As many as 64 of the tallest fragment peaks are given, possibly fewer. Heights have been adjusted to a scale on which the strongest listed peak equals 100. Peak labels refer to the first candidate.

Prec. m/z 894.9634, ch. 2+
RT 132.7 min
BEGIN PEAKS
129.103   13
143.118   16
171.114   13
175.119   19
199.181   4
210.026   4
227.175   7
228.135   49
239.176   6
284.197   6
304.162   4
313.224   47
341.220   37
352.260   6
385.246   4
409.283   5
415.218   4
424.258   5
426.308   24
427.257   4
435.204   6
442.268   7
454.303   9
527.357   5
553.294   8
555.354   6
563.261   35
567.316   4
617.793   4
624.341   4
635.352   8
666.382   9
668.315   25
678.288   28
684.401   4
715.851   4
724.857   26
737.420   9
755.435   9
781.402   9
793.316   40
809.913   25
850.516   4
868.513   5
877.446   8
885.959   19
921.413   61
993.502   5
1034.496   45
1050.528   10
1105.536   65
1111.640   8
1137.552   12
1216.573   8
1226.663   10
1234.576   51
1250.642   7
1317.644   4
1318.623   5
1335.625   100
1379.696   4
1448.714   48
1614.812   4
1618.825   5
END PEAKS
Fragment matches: 175.119 -> y1 +R | 304.162 -> y2 +E | 435.204 -> y3 +M | 563.261 -> y4 +Q | 678.288 -> y5 +D | 793.316 -> y6 +D | 921.413 -> y7 +K | 1034.496 -> y8 +I | 1105.536 -> y9 +A | 1234.576 -> y10 +E | 617.793 -> y10^2 | 1335.625 -> y11 +T | 668.315 -> y11^2 | 1448.714 -> y12 +L | 724.857 -> y12^2 | 781.402 -> y13^2 +L | 1618.825 -> y14 +G | 809.913 -> y14^2 | 171.114 -> b2 +GL | 228.135 -> b3 +G | 341.220 -> b4 +L | 454.303 -> b5 +L | 555.354 -> b6 +T | 684.401 -> b7 +E | 755.435 -> b8 +A | 868.513 -> b9 +I | 1111.640 -> b11 +KD | 1226.663 -> b12 +D | 1614.812 -> b15 +QME | 1216.573 -> y10-H2O | 715.851 -> y12-H2O^2 | 666.382 -> b7-H2O | 737.420 -> b8-H2O | 143.118 -> a2 | 313.224 -> a4 | 426.308 -> a5 | 527.357 -> a6 | 885.959 -> p-H2O^2 | 199.181 -> LL-CO internal | 227.175 -> LL internal | 284.197 -> LGL internal | 385.246 -> GLLT internal | 415.218 -> LTEA internal | 442.268 -> EAIK internal
Proposed sequence: GLGLLTEAIKDDQMER
Estimated probability: 0.99
Error: +2.0 ppm; Explained intensity: 88%; Cleavages seen: 14 of 15; Observed mass: 1787.912 Da; Order not fixed by the main ion series: G1-L2

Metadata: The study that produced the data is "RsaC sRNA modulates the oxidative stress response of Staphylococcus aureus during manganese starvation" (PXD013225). Source species: Staphylococcus aureus. Digestion: trypsin.